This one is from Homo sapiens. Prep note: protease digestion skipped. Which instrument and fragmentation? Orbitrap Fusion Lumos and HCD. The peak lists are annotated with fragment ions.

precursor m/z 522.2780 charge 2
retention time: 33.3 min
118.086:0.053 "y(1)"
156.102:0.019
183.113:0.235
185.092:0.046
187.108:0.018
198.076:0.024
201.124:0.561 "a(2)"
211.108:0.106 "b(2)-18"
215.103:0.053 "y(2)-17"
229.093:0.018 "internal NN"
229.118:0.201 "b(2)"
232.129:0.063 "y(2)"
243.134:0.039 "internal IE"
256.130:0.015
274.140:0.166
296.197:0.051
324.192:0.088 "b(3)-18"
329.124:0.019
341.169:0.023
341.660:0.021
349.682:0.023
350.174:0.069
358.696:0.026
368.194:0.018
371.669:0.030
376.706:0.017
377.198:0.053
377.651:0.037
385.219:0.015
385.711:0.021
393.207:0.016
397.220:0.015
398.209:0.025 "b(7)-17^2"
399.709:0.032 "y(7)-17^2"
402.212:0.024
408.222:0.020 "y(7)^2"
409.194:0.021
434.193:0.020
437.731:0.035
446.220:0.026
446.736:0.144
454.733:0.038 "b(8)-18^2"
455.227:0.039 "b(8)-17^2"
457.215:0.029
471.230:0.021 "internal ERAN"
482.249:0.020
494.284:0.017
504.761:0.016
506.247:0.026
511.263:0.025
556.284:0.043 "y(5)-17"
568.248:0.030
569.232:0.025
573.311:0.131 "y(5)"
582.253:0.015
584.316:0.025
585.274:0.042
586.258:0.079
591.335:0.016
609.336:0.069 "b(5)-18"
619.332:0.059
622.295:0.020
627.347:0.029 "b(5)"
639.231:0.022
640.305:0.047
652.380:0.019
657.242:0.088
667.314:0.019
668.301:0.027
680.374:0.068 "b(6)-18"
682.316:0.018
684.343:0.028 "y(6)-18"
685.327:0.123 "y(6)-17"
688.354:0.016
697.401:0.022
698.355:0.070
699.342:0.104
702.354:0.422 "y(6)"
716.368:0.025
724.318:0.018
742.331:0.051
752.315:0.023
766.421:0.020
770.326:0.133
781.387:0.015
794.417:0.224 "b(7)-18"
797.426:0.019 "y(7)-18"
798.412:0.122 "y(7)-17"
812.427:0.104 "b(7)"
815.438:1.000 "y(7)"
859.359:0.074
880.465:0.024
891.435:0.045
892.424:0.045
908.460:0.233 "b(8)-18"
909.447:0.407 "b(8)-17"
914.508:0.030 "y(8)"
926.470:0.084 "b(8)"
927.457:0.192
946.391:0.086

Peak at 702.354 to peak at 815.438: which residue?
The interval measures 113.084 and matches leucine or isoleucine (L/I), residue mass 113.084.

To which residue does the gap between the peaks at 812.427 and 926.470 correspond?
The gap amounts to 114.043; the matching residue is asparagine (N) at residue mass 114.043.

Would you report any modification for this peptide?
No.

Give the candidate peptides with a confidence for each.
- EVIERANNV | secure

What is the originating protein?
2-aminomuconic semialdehyde dehydrogenase (ALDH8A1, Q9H2A2), residues 407 to 415.

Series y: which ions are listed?
y1, y2, y5, y6, y7 and y8.